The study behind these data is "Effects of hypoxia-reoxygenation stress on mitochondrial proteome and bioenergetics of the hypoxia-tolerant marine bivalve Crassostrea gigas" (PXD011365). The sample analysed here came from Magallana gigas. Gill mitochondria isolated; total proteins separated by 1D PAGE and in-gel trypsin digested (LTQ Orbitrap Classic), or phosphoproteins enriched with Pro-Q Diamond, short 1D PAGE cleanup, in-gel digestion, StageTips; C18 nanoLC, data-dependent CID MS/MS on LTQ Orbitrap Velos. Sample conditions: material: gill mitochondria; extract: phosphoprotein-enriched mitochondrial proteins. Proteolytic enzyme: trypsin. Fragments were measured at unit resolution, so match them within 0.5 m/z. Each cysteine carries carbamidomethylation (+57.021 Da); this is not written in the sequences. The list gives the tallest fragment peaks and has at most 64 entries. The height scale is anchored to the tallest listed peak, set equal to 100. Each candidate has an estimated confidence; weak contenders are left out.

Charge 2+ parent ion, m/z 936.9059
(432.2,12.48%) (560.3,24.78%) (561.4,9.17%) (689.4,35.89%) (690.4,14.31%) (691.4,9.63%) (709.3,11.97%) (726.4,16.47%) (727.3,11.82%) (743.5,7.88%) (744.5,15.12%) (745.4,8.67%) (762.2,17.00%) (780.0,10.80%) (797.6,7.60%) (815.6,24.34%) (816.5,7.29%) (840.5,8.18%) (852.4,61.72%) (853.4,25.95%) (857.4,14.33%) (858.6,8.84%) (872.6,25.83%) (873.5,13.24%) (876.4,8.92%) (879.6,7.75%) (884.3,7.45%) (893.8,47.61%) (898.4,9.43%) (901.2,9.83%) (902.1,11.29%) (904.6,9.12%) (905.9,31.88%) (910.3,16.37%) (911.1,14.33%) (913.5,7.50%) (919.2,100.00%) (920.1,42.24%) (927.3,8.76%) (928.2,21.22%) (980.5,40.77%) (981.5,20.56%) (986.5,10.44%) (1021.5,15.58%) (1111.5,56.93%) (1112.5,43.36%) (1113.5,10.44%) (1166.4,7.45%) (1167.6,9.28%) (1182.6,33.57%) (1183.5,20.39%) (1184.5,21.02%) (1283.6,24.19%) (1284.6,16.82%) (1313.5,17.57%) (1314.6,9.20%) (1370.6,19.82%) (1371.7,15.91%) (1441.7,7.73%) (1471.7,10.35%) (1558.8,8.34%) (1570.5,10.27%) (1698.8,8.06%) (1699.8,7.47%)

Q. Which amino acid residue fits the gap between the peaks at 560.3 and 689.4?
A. The residue mass of glutamate (E) is 129.0, which matches the gap of 129.1.

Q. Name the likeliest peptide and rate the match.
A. NEASTSTAMQYEQEQR - 0.99

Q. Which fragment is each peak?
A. 432.2 is y3 | 560.3 is y4 | 561.4 is y4 iso1 | 689.4 is y5 | 690.4 is y5 iso1 | 762.2 is b8 | 780.0 is y13²⁺ | 815.6 is y14²⁺ | 852.4 is y6 | 853.4 is y6 iso1 | 876.4 is b9-NH3 | 928.2 is p-H2O²⁺ | 980.5 is y7 | 981.5 is y7 iso1 | 1021.5 is b10 | 1111.5 is y8 | 1112.5 is y8 iso1 | 1166.4 is b11-H2O | 1167.6 is b11-NH3 | 1182.6 is y9 | 1183.5 is y9 iso1 | 1184.5 is b11 | 1283.6 is y10 | 1284.6 is y10 iso1 | 1313.5 is b12 | 1314.6 is b12 iso1 | 1370.6 is y11 | 1371.7 is y11 iso1 | 1441.7 is b13 | 1471.7 is y12 | 1558.8 is y13 | 1570.5 is b14 | 1698.8 is b15 | 1699.8 is b15 iso1

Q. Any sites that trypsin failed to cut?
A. No, none.

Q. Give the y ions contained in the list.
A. y3, y4, y5, y6, y7, y8, y9, y10, y11, y12, y13 and y14.

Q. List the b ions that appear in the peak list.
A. b8, b10, b11, b12, b13, b14 and b15.